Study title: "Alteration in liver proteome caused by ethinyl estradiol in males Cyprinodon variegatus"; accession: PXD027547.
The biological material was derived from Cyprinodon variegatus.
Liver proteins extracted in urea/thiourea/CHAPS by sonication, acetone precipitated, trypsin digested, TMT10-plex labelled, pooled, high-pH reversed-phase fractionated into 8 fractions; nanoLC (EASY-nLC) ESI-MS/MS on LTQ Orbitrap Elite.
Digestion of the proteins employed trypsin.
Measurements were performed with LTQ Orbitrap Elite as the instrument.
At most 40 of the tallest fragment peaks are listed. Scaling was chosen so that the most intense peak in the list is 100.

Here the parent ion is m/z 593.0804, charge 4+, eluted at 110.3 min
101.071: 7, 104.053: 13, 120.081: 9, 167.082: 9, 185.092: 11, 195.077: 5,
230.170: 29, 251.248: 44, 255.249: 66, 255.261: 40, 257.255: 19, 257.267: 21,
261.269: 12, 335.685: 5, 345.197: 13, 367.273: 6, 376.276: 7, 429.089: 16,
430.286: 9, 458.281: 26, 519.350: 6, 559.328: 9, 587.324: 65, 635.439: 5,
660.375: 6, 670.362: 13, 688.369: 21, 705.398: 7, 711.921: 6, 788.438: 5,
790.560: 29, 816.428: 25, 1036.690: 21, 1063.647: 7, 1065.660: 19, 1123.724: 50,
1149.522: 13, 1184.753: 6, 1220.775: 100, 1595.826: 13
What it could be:
1. (+229.16)-DLETQMSDPSFVGK(+229.16)K(+229.16)	0.99
Chemical formula: C96[13C]12H176N21[15N]3O32S
Error: +0.3 ppm
Share of listed intensity explained: 63%
Bonds covered: 12 of 14
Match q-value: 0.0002
From protein: Phosphoglucomutase 1 (A0A3Q2CA10)
Protein positions: 443-457
Observed mass: 2368.292 Da
Residues whose order the peaks leave open: S7-D8, F11-V12
Interpreted peaks:
101.07: imm. Q
104.05: imm. M
120.08: imm. F
167.08: int PS-H2O
185.09: int PS
230.17: tag ion
345.20: b1
367.27: y2²⁺
376.28: y1
430.29: a2
458.28: b2
559.33: a3
587.32: b3
660.38: a4
670.36: b4-H2O
688.37: b4
711.92: y9²⁺
788.44: a5
790.56: y3
816.43: b5
1036.69: y5
1123.72: y6
1149.52: b8
1220.78: y7